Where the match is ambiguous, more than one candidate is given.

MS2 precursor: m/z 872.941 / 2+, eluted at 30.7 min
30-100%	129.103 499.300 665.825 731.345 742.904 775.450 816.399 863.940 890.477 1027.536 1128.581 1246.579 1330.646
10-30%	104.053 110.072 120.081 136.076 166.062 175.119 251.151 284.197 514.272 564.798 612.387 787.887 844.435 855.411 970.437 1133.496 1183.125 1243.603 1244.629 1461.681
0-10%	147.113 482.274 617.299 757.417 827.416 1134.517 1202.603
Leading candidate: IGIMSDTHDYLPNIR [high]
Modified residues: none | Molecular formula: C76H121N21O24S | Calculated mass: 1743.8614 Da | Explained intensity: 80% | Source protein: Phosphoesterase (MMP0393, Q6M078) | Location: 3-17
Peak assignments:
ion	m/z
y1	175.119
y4	499.300
y5	612.387
y6	775.450
y7	890.477
y8	1027.536
y8++	514.272
y9	1128.581
y9++	564.798
y10	1243.603
y11	1330.646
y11++	665.825
y12	1461.681
y12++	731.345
y13++	787.887
y14++	816.399
b3	284.197
b6	617.299
b8	855.411
b9	970.437
b10	1133.496
b11	1246.579
y4-NH3	482.274
a8	827.416
precursor-H2O++	863.940
Imm-M	104.053
Imm-H	110.072
Imm-Y	136.076

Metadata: The study's record names Nitratidesulfovibrio vulgaris str. Hildenborough and Methanococcus maripaludis S2. Experimental condition: treatment: monoculture; material: whole cells; medium: CCMA medium, anaerobic, 37 °C; time: stationary phase. Digestion was done with trypsin. Spectra were recorded on Orbitrap Exploris 480 using HCD fragmentation.